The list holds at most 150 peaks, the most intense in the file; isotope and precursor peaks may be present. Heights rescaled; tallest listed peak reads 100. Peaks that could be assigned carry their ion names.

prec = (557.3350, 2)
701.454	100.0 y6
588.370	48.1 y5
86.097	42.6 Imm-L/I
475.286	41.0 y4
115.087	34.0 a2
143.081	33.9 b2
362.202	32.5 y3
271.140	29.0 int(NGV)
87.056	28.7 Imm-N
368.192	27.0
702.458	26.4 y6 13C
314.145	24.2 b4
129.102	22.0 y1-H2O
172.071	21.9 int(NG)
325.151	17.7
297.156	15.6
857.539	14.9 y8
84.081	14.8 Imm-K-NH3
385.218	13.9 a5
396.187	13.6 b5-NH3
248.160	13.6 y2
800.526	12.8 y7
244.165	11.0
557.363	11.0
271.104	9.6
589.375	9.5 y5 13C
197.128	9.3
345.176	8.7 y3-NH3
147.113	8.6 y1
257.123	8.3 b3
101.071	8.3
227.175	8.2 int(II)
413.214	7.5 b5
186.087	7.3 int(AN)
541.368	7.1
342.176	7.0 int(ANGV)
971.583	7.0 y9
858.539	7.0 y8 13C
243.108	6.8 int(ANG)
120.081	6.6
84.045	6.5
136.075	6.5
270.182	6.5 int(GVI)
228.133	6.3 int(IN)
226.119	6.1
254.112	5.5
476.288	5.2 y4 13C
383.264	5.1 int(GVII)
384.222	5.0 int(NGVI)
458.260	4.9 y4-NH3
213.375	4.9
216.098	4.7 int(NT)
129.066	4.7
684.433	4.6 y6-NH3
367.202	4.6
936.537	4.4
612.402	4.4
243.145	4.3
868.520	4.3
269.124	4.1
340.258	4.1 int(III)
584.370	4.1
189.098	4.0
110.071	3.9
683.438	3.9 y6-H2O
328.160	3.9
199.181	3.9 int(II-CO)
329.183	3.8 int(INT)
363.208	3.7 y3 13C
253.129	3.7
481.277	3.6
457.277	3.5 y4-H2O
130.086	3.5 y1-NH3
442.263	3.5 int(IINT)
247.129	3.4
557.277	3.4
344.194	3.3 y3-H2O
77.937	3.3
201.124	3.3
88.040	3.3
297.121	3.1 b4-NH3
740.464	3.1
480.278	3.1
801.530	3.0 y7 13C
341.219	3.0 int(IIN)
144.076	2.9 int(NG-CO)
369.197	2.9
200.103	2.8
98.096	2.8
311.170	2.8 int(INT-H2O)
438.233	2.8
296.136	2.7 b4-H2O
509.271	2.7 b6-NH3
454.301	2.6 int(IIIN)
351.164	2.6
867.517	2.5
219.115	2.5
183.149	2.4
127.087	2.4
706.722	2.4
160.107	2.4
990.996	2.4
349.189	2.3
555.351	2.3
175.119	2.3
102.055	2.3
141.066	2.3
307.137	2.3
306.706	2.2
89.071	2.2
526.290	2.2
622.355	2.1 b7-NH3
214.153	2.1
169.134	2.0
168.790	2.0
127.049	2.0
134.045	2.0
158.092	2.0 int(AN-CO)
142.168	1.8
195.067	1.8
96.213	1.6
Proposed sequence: AANGVIIINTK (99%)
Chemical formula: C49H88N14O15
Error: +0.1 ppm
Matched intensity: 72%
Bond coverage: 9 of 10

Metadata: The biological source of the sample is Maribacter sp. MAR_2009_72. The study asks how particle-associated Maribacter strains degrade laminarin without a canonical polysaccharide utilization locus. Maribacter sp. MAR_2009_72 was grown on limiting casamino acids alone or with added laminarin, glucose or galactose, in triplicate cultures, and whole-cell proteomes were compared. Recorded for this sample: strain: MAR_2009_72 (DSM 29384); material: cells; medium: HaHa_100V with 0.3 g/L casamino acids; treatment: galactose; dose: 2 g/L; time: harvest at OD600 0.25. The sample was digested using trypsin. These are HCD spectra acquired on Q Exactive HF.